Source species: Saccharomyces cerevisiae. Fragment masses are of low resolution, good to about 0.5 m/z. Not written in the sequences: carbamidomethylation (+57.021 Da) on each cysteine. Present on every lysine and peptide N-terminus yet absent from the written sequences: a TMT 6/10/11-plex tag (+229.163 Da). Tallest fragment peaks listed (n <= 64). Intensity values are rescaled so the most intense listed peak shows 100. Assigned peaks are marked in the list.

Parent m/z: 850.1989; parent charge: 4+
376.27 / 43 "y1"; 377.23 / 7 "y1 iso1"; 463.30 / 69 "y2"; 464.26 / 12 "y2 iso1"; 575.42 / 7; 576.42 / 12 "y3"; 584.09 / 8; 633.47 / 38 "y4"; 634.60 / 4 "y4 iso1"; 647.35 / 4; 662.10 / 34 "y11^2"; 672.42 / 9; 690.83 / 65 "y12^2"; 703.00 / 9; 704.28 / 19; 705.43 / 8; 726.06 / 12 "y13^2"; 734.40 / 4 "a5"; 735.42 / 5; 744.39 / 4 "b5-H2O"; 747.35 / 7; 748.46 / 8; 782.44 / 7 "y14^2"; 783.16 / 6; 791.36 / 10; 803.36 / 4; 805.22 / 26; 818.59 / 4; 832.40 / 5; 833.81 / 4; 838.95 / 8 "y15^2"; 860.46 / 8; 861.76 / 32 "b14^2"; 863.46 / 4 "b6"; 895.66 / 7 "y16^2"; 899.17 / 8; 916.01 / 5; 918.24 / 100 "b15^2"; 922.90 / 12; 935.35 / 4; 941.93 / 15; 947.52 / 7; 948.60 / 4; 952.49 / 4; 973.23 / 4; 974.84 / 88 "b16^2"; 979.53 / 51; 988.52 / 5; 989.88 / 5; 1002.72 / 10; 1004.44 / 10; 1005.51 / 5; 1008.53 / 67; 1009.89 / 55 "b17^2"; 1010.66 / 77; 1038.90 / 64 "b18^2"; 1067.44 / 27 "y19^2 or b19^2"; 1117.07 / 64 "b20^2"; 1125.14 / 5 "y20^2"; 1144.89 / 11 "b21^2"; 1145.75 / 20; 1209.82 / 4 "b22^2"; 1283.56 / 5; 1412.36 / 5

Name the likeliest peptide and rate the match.
NM[+15.9949]ITGTSQADCAILIIAGGVGEFEAGISK
How sure: almost certain